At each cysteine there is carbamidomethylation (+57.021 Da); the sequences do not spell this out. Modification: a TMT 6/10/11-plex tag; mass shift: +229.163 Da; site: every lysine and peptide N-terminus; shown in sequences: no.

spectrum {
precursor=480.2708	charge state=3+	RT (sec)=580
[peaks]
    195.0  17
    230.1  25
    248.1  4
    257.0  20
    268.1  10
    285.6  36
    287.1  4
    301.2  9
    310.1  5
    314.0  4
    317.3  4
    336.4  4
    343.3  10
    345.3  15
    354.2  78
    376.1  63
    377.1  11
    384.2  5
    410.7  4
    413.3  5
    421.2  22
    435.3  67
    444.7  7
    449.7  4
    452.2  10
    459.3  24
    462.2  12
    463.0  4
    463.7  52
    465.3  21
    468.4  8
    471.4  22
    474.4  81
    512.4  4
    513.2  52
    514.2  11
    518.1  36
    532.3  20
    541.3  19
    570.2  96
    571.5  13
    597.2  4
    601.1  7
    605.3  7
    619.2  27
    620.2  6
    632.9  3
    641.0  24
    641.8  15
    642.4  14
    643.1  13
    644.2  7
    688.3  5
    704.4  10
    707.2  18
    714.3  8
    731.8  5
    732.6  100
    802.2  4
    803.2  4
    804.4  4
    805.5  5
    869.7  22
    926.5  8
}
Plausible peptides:
1) CQTIHGHK, probability 99%
Calculated mass: 1437.7916 Da | Error: -0.7 ppm | Share of listed intensity explained: 58% | Cleavages seen: 6 of 7 | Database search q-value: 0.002 | Precursor neutral mass: 1437.791 Da | Order not shown by the fragments: C1-Q2
Ions assigned: [(257.0, "y2^2"), (285.6, "y3^2"), (354.2, "y4^2"), (376.1, "y1"), (377.1, "y1 iso1"), (410.7, "y5^2"), (435.3, "b5^2"), (452.2, "y6-H2O^2"), (463.7, "b6^2"), (474.4, "precursor-H2O^3"), (513.2, "y2"), (514.2, "y2 iso1"), (518.1, "b2"), (532.3, "b7^2"), (570.2, "y3"), (601.1, "b3-H2O"), (619.2, "b3"), (620.2, "b3 iso1"), (707.2, "y4"), (714.3, "b4-H2O"), (926.5, "b6")]

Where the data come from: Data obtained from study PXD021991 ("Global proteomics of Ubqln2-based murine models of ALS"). The study's record names Homo sapiens and Mus musculus. Conditions of this sample: material: hippocampus; tmt channels: Ubqln2 knockout and wild type littermates mixed; method: TMT10-plex SPS-MS3, Orbitrap Fusion; fraction: 7. Digest: trypsin. MS2 fragmentation method: CID. Low-resolution MS/MS; allow 0.5 m/z on fragment masses.